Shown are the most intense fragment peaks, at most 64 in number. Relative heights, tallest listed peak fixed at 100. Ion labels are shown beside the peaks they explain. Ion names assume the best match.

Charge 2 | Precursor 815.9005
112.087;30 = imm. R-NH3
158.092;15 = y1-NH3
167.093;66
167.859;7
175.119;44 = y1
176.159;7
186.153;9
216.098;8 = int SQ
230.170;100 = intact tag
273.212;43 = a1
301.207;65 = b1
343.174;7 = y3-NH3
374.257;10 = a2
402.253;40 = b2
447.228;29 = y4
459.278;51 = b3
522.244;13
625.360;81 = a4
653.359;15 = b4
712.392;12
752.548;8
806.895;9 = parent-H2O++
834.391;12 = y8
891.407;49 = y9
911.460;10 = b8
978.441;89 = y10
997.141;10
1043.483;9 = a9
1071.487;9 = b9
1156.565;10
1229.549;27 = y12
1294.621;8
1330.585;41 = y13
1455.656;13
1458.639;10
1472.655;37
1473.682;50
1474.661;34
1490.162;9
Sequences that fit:
#1 [+229.1629]-ATGH[+57.0215]SGGGC[+57.0215]ISQGR (0.90)
Calculated monoisotopic mass: 1629.7844 Da
Precursor mass error: +1.2 ppm
Explained intensity: 72%
Bond coverage: 10 of 13
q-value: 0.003
Protein's organism: Homo sapiens
Precursor neutral mass: 1629.786 Da
Order not shown by the fragments: S11-G13

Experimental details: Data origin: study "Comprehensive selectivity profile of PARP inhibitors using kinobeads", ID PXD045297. Material from Homo sapiens was analysed. Lysate mix (HEK293, K-562, placenta, HepG2) incubated with kinobeads and inhibitor dose series (30 uM start, 5-fold dilution); TMT labelled, no offline fractionation, Orbitrap LC-MS/MS. The sample: material: lysate mix of HEK293, K-562, HepG2 cells and placenta; method: kinobeads pull-down, TMT labelled. The peptides result from digestion with trypsin.